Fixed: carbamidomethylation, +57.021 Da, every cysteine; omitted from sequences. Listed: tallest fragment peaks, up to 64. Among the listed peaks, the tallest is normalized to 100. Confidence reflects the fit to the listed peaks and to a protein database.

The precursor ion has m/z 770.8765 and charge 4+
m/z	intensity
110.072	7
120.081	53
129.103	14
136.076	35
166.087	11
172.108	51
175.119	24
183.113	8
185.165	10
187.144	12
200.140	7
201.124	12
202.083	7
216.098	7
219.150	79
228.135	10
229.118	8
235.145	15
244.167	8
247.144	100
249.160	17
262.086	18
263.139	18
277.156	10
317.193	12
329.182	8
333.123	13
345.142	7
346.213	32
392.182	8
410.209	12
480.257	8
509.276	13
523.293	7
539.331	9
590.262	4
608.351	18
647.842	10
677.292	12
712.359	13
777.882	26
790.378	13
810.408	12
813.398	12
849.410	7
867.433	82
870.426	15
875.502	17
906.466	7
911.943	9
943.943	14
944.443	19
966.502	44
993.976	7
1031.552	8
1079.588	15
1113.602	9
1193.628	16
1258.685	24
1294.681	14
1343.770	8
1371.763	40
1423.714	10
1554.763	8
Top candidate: VFVYINSGSGAVM[Oxidation]NAMETNLVGSDKYAAR
Probability correct: 0.99
Not ruled out: none found
Elemental formula: C133H210N36O44S2; Explained intensity: 73%; Protein: Integrin alpha-4 (ITGA4, P13612); Position in protein: 339-367; Observed mass: 3079.477 Da; Order not fixed by the main ion series: V1-F2, I5-V12, S23-D24
Fragment annotation: imm. F at 120.081, imm. Y at 136.076, y1 at 175.119, IN-CO internal at 200.140, NS internal at 202.083, TN internal at 216.098, a2 at 219.150, IN internal at 228.135, VY-CO internal at 235.145, b2 at 247.144, YI-CO internal at 249.160, M[Oxidation]N internal at 262.086, VY internal at 263.139, YI internal at 277.156, y3 at 317.193, TNL internal at 329.182, M[Oxidation]NA internal at 333.123, ETN internal at 345.142, b3 at 346.213, FVY internal at 410.209, y4 at 480.257, b4 at 509.276, FVYI internal at 523.293, y5 at 608.351, y12(2+) at 647.842, y13(2+) at 712.359, y14(2+) at 777.882, y7 at 810.408, y15(2+) at 813.398, y8 at 867.433, y16(2+) at 870.426, y17-CH4SO(2+) at 911.943, y17(2+) at 943.943, y17(2+) 13C at 944.443, y9 at 966.502, y10 at 1079.588, y11 at 1193.628, y12 at 1294.681, y13 at 1423.714, y14 at 1554.763

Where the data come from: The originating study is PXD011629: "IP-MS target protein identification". Sample details: material: SDS-PAGE gel band of immunoprecipitate; treatment: immunoprecipitation with monoclonal antibody; extract: antibody pull-down, in-gel digest. Proteins were digested with trypsin. How were the ions fragmented? By HCD.